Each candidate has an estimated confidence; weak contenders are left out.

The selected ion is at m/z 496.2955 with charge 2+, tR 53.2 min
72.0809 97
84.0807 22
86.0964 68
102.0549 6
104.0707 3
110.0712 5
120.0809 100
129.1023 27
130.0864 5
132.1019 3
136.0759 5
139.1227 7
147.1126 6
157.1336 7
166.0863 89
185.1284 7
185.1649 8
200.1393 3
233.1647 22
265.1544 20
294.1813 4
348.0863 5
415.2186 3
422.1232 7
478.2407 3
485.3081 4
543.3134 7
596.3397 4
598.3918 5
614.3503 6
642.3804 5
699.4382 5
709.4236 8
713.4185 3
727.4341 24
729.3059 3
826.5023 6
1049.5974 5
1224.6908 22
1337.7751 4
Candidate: IAKATIEVF
Match confidence: probable
Formula: C47H78N10O13
Monoisotopic mass: 990.5750 Da
Error: +1.5 ppm
Intensity explained: 74%
Backbone bonds with an ion: 5 of 8
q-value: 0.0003
Precursor neutral mass: 990.576 Da
Residues the ladder does not order: I1-A2, K3-T5
Marked peaks:
imm(V) 72.0809
imm(K-NH3) 84.0807
imm(L/I) 86.0964
imm(E) 102.0549
imm(F) 120.0809
a2 157.1336
y1 166.0863
b2 185.1284
internal AK 200.1393
y2 265.1544
internal ATIE 415.2186
b5 485.3081
b6 598.3918
a7 699.4382
b7-H2O 709.4236
b7 727.4341
b8 826.5023

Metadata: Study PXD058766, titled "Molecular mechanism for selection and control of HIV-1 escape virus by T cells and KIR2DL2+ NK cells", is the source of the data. Species in the dataset: Homo sapiens and Human immunodeficiency virus 1. HLA class I-peptide complexes immunoprecipitated with W6/32 from infected cells, acid-eluted, RP-HPLC pre-fractionated into odd/even pools; nanoLC C18 60 min gradient, Q Exactive HF-X DDA, HCD. Experimental condition: strain: CD4.221-C*12:02; material: B lymphoblastoid cells; treatment: HIV-1 NL4-3 PolV472A infection; genotype: virus Pol V472A mutant; time: 3 days post infection; extract: HLA class I peptides (W6/32 immunoprecipitation); fraction: even fraction pool. The samples were not digested with a protease.